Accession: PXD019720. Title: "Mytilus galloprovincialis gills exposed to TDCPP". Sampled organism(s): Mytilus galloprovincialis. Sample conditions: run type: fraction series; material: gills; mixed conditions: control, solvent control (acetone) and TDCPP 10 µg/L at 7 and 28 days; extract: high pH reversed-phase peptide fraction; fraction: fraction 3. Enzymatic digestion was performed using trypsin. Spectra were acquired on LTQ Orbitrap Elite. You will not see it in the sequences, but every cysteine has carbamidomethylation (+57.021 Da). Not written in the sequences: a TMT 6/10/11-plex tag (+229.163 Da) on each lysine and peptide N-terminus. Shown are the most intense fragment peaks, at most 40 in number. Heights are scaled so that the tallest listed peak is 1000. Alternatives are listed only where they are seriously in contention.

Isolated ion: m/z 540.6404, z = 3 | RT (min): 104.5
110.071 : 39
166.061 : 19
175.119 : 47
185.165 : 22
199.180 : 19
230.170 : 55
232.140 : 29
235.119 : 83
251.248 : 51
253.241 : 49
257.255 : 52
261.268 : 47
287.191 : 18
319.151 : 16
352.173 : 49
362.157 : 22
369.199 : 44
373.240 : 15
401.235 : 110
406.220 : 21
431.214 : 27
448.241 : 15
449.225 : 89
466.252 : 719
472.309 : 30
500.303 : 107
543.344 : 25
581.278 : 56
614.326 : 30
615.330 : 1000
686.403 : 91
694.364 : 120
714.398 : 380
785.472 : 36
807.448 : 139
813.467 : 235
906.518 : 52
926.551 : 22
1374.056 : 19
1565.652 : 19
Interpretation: GNVDVVILDPHGR (0.99)
Formula: C68[13C]4H119N20[15N]O21; Theoretical neutral mass: 1618.8994 Da; Intensity explained: 89%; Cleavages seen: 12 of 12; Protein: Calponin-homology (CH) domain-containing protein (MGAL_10B092334B, A0A8B6CEG0); Position in protein: 264-276; Organism: Mytilus galloprovincialis; Residues whose order the peaks leave open: none
Ion assignments: 110.071 -> imm(H), 175.119 -> y1, 230.170 -> intact tag, 232.140 -> y2, 235.119 -> int(PH), 287.191 -> b1, 352.173 -> y3-NH3, 369.199 -> y3, 373.240 -> a2, 401.235 -> b2, 448.241 -> y4-H2O, 449.225 -> y4-NH3, 466.252 -> y4, 472.309 -> a3, 500.303 -> b3, 581.278 -> y5, 615.330 -> b4, 686.403 -> a5, 694.364 -> y6, 714.398 -> b5, 785.472 -> a6, 807.448 -> y7, 813.467 -> b6, 906.518 -> y8, 926.551 -> b7